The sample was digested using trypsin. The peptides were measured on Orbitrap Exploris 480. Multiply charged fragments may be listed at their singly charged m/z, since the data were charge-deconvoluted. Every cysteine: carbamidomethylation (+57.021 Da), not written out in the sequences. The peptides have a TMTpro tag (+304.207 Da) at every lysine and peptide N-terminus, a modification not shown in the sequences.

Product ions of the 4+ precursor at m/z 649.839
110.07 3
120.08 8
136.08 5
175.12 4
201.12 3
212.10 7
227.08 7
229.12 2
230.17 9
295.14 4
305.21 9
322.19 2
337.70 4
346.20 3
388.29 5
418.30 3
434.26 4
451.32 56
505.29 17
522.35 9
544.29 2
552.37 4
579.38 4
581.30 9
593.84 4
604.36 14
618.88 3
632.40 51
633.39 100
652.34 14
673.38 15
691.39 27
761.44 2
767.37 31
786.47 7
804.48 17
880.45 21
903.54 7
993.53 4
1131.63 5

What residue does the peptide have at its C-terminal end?
The residue is arginine (R).

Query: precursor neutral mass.
2595.327 Da, calculated as (m/z − 1.00728) × 4.

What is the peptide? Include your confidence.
{"EAVSLVNNPNTCIIDASTAFR": "near certain"}

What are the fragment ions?
175.12 -> y1 | 322.19 -> y2 | 581.30 -> y5 | 652.34 -> y6 | 767.37 -> y7 | 880.45 -> y8 | 993.53 -> y9 | 434.26 -> b1 | 505.29 -> b2 | 604.36 -> b3 | 691.39 -> b4 | 804.48 -> b5 | 903.54 -> b6 | 1131.63 -> b8 | 673.38 -> b4-H2O | 786.47 -> b5-H2O | 201.12 -> internal-SL | 212.10 -> internal-NP | 229.12 -> internal-ID | 120.08 -> Imm-F | 305.21 -> cleaved tag

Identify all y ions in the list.
y1, y2, y5, y6, y7, y8 and y9.

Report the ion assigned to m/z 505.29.
The peak at m/z 505.29 comes from b2, that is, the first 2 residues (EA), charge 1+.

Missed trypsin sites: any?
Count: 0.

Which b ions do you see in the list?
b1, b2, b3, b4, b5, b6 and b8.